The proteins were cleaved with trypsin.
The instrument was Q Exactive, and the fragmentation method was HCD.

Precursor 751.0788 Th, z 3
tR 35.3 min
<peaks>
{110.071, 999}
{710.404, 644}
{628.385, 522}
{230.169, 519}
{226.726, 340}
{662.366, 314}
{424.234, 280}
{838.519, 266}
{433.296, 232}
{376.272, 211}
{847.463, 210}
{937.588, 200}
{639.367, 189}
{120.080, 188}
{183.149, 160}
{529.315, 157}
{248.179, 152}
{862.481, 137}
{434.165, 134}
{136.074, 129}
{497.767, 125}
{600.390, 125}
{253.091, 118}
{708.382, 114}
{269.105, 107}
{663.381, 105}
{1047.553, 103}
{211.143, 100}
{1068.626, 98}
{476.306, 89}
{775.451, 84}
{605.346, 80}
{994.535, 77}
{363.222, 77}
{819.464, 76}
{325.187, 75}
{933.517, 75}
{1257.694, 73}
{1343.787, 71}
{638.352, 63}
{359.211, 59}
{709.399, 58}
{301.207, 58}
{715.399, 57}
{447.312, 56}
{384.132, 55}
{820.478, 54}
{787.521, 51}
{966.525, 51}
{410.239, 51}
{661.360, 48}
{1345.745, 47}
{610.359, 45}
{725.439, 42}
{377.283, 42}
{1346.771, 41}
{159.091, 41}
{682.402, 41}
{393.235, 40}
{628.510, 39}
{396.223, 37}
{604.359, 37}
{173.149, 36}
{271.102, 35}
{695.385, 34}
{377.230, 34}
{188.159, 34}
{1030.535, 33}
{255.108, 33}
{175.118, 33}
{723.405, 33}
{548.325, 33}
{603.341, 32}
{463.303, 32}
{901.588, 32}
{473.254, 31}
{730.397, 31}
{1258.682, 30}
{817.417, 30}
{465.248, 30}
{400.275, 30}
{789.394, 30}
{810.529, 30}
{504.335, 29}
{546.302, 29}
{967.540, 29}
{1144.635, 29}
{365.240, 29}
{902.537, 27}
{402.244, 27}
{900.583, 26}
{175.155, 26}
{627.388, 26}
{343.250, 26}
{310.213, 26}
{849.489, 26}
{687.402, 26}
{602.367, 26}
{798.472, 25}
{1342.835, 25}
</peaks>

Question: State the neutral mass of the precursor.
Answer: 2250.215 Da, found by subtracting 1.00728 from the m/z and multiplying the difference by 3.

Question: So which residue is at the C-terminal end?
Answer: Lysine, K.

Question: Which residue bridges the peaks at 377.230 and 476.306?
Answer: The two peaks differ by 99.076; this matches valine (V), residue mass 99.068.

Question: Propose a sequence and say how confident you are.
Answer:
#1 [+229.1629]-FVYAHFPINASIGGDGK[+229.1629], very high, 99%

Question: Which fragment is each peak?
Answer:
* 110.071 = Imm-H
* 120.080 = Imm-F
* 136.074 = Imm-Y
* 183.149 = int(PI-CO)
* 211.143 = int(PI)
* 230.169 = tag ion
* 325.187 = int(PIN)
* 376.272 = y1
* 377.230 = b1
* 377.283 = y1 iso1
* 396.223 = int(PINA)
* 424.234 = b5(2+)
* 433.296 = y2
* 476.306 = b2
* 497.767 = b6(2+)
* 546.302 = b7(2+)
* 548.325 = y3
* 605.346 = y4
* 639.367 = b3
* 662.366 = y5
* 663.381 = y5 iso1
* 682.402 = a4
* 695.385 = b10(2+)
* 710.404 = b4
* 775.451 = y6
* 819.464 = a5
* 820.478 = a5 iso1
* 847.463 = b5
* 862.481 = y7
* 933.517 = y8
* 966.525 = a6
* 967.540 = a6 iso1
* 994.535 = b6
* 1030.535 = y9-NH3
* 1047.553 = y9
* 1257.694 = y11
* 1258.682 = y11 iso1

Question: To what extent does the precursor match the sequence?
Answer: With a calculated m/z of 751.0807, the error comes to -2.5 ppm.

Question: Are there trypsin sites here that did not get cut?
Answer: None.